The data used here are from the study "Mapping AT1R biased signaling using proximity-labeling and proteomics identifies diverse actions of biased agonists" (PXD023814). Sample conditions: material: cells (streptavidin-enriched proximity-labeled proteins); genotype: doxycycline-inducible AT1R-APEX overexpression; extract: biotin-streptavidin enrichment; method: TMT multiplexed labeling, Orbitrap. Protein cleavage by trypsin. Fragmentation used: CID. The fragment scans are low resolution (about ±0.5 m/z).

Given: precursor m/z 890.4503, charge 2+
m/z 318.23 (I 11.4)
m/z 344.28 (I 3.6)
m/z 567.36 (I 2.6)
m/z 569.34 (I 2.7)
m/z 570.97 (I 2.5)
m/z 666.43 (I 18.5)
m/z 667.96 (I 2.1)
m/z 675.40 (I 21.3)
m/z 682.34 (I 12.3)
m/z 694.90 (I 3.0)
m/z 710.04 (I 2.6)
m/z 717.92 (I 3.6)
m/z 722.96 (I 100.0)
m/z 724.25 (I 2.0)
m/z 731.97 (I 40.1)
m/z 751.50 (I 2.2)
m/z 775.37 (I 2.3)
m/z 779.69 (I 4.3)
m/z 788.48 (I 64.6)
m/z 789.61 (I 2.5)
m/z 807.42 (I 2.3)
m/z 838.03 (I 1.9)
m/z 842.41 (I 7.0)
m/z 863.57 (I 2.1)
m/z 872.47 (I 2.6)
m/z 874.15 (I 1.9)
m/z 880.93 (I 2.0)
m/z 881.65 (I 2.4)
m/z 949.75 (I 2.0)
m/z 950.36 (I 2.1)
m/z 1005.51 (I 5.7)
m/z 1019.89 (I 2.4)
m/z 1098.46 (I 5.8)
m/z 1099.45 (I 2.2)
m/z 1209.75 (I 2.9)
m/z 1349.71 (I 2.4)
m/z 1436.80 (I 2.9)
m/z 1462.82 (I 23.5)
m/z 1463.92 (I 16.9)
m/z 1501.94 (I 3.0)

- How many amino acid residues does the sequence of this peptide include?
  It contains 12 residues.

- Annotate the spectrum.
  318.23 [y2], 775.37 [y6], 1098.46 [y8], 1436.80 [y11], 344.28 [b1], 569.34 [b3], 682.34 [b4], 842.41 [b5], 1005.51 [b6], 1349.71 [b9], 1462.82 [b10], 881.65 [p-H2O(2+)], 1099.45 [y8 iso1], 1463.92 [b10 iso1]

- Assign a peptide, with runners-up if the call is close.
  - (tmt)-NPQLC(cam)YQDTILW - very strong, 99%

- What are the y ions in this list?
  y2, y6, y8 and y11.